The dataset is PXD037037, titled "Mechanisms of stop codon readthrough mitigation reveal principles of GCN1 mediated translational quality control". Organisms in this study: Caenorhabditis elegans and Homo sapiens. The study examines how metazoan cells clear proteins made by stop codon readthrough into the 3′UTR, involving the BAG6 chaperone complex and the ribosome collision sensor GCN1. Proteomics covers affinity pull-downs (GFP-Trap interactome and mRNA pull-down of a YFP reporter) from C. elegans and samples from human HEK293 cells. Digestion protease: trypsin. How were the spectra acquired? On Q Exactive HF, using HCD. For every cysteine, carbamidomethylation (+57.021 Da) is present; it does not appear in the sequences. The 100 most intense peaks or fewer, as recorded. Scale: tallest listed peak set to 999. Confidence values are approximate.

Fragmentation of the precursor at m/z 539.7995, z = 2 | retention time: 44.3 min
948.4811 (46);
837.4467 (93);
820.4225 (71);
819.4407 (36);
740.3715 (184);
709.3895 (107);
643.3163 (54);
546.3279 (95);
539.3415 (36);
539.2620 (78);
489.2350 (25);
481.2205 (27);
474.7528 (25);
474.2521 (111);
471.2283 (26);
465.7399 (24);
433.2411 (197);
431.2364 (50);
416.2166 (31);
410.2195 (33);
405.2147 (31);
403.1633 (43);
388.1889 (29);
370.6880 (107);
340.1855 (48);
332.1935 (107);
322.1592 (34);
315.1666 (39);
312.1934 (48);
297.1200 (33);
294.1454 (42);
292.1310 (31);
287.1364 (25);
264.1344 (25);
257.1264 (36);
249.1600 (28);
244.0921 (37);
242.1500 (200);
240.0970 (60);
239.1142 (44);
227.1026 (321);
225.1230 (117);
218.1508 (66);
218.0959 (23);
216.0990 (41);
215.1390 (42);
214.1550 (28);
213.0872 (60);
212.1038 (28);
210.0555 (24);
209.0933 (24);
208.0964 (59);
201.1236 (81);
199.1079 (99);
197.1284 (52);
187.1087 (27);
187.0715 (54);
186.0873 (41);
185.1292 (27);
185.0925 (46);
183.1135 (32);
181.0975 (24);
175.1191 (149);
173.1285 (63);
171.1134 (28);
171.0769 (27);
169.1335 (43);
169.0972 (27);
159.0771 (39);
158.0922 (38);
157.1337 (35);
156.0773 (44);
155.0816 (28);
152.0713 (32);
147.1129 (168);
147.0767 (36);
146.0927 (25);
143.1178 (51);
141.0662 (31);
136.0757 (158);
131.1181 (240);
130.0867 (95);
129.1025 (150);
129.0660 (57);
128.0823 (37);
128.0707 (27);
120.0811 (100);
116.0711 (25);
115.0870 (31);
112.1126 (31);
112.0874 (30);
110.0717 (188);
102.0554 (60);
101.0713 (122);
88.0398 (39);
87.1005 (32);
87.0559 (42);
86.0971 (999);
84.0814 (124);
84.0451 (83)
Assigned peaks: 84.0451 [Q-NH3 immonium] | 84.0814 [K-NH3 immonium] | 86.0971 [L/I immonium] | 87.0559 [N immonium] | 87.1005 [L/I immonium M+1] | 101.0713 [Q immonium] | 129.1025 [y1-H2O] | 130.0867 [y1-NH3] | 136.0757 [Y immonium] | 147.1129 [y1] | 158.0922 [int(NA-CO)] | 186.0873 [int(NA)] | 197.1284 [int(LT-H2O)] | 201.1236 [y2-NH3] | 214.1550 [a2] | 215.1390 [int(LT)] | 216.0990 [int(TN)] | 218.1508 [y2] | 225.1230 [b2-NH3] | 242.1500 [b2] | 257.1264 [int(QQ)] | 264.1344 [int(QY-CO)] | 287.1364 [int(TNA)] | 292.1310 [int(QY)] | 315.1666 [y3-NH3] | 332.1935 [y3] | 405.2147 [int(QYL)] | 410.2195 [y7-H2O^2+] | 416.2166 [y4-NH3] | 433.2411 [y4] | 474.2521 [y8-H2O^2+] | 474.7528 [y8-H2O^2+ M+1] | 546.3279 [y5] | 709.3895 [y6] | 819.4407 [y7-H2O] | 820.4225 [y7-NH3] | 837.4467 [y7] | 948.4811 [y8-NH3]
ID: IQQYLTNAK (secure)
Molecular formula: C48H79N13O15 | Calculated monoisotopic mass: 1077.5819 Da | Precursor error: +2.4 ppm | Matched intensity: 53% | Protein's organism: Caenorhabditis elegans | Measured neutral mass: 1077.584 Da